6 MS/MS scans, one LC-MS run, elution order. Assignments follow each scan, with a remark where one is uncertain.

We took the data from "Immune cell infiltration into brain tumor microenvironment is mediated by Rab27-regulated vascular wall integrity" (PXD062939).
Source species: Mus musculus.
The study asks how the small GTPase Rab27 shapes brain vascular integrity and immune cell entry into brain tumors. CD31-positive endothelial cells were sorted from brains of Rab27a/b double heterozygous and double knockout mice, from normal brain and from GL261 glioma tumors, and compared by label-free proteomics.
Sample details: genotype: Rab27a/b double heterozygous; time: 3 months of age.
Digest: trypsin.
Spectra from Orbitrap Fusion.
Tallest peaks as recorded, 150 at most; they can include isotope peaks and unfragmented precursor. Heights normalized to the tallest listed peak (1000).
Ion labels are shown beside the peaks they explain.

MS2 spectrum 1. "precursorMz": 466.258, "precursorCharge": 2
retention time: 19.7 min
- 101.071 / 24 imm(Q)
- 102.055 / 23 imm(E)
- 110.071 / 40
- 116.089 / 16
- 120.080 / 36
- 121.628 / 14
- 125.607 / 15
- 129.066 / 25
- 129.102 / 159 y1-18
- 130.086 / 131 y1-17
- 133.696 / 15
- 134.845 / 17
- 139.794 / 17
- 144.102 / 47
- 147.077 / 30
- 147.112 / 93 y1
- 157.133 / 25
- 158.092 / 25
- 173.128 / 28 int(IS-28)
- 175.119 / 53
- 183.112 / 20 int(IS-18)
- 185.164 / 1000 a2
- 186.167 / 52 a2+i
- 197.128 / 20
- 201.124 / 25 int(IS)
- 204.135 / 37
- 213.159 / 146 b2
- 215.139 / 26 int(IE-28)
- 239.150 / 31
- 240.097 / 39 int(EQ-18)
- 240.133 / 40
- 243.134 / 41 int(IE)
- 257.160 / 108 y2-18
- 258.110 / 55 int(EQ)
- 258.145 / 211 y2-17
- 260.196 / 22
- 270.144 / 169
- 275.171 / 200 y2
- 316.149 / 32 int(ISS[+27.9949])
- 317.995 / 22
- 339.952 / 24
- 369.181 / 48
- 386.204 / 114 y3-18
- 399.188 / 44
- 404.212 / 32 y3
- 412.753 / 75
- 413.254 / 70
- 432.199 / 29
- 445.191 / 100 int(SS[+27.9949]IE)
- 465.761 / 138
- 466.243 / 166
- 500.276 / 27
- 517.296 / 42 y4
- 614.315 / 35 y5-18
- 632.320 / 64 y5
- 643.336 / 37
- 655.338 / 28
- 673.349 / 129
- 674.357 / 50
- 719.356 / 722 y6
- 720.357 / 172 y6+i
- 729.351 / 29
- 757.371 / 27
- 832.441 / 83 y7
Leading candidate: VISS[+27.9949]IEQK
Probability correct: 90%
Intensity explained: 70%

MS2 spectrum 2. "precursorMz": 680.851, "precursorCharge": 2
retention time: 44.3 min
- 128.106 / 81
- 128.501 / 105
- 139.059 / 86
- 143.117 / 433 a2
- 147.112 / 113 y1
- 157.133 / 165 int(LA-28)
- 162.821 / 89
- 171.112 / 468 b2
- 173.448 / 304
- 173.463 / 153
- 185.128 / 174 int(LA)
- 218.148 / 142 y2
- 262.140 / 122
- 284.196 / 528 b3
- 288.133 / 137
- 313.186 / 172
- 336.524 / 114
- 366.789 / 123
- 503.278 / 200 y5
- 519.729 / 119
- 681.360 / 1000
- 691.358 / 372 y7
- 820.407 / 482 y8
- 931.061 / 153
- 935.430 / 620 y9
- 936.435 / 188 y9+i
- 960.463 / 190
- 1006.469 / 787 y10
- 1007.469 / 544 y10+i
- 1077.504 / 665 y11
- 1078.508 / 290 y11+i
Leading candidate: GILAADESTGS[+27.9949]IAK
Probability correct: 80%

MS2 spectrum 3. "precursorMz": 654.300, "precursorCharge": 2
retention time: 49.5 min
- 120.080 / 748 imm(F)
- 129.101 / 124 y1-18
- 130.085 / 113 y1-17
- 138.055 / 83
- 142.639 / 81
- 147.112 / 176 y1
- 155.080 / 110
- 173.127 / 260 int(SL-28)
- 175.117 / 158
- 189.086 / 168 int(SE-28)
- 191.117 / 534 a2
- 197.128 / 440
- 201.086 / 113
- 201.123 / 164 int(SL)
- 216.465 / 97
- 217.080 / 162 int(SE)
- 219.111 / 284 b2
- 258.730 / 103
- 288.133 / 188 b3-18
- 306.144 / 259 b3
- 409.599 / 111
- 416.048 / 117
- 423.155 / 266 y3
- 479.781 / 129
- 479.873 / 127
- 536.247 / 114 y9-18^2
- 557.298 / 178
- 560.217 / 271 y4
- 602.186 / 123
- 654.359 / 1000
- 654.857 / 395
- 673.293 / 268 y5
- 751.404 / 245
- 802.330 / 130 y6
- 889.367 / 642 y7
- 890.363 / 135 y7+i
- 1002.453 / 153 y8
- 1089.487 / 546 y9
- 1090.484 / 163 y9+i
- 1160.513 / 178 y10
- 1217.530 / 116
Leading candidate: FASLSELHC[+58.0055]DK
Probability correct: 90%

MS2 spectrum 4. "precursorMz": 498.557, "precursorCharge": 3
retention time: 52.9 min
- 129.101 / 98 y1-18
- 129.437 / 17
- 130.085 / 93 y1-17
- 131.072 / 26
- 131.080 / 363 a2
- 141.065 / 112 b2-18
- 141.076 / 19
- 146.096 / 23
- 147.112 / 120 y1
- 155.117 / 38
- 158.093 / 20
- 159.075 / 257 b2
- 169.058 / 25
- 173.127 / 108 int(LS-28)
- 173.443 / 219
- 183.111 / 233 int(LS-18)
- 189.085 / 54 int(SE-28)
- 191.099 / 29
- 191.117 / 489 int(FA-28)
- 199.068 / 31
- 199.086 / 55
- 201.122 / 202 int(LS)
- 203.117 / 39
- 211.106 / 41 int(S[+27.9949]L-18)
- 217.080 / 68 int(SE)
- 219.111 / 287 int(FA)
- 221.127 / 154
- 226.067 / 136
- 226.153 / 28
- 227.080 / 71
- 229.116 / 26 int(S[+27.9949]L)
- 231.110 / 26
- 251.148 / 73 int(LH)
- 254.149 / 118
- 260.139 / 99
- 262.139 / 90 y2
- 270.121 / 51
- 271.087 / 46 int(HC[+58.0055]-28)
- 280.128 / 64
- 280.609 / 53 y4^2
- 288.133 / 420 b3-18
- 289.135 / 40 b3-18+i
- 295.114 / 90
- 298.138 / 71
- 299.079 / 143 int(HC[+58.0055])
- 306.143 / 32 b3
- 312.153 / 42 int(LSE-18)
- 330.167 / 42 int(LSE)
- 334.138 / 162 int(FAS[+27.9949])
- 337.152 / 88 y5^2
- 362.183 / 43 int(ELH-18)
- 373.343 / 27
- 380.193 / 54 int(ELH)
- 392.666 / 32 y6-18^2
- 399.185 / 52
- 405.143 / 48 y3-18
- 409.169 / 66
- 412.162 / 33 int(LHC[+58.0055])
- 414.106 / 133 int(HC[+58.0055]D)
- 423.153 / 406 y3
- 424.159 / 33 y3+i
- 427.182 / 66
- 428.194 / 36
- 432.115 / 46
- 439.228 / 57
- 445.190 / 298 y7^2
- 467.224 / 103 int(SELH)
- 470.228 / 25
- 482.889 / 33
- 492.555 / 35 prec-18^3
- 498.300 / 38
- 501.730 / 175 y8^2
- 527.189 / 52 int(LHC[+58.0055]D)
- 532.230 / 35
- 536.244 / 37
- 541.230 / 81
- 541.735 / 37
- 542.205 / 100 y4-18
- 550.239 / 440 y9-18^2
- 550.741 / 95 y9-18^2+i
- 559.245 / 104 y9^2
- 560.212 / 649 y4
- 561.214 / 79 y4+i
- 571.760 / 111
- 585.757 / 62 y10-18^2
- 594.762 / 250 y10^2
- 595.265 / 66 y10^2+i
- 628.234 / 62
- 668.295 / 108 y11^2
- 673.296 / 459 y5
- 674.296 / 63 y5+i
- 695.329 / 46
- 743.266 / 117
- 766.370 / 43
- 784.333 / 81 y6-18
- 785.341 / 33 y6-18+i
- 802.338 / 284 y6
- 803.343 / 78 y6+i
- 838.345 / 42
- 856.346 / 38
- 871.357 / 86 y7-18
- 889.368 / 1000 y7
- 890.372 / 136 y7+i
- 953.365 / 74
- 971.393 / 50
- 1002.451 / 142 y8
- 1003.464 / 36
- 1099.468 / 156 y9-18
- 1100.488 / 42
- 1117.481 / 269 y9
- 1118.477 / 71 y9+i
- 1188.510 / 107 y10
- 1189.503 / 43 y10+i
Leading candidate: GTFAS[+27.9949]LSELHC[+58.0055]DK
Probability correct: 40%

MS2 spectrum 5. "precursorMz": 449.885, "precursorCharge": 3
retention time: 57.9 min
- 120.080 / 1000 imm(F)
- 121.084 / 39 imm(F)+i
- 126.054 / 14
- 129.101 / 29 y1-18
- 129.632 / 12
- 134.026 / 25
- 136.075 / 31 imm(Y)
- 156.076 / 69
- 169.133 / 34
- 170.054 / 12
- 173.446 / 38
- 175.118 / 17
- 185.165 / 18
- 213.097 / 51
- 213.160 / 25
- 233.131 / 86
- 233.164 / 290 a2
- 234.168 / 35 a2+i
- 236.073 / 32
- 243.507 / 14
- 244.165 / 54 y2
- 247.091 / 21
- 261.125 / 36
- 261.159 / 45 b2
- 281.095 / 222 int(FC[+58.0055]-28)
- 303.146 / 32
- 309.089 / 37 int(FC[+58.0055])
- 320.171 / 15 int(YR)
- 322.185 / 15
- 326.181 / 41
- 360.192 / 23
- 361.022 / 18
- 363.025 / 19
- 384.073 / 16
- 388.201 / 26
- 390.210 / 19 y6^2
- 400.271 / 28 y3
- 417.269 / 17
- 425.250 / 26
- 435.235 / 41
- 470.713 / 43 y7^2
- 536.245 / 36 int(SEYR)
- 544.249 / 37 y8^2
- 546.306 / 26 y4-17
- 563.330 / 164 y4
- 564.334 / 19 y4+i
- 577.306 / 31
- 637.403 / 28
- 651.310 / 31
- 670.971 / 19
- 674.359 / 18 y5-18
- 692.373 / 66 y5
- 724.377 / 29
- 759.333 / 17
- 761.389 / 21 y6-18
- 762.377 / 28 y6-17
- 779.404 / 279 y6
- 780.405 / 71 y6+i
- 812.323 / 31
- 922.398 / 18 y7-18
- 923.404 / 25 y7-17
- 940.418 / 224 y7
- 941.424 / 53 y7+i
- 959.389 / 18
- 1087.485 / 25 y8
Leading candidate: FLFC[+58.0055]SEYRPK
Probability correct: 90%

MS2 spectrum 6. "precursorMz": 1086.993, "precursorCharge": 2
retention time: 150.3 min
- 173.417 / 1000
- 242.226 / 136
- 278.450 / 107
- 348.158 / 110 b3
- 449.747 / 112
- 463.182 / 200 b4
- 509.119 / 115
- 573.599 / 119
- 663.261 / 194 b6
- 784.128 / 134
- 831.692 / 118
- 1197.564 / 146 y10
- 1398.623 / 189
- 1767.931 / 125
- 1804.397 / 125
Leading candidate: [+27.9949]-TAFDEAIAELDTLNEDSYK
Probability correct: 40%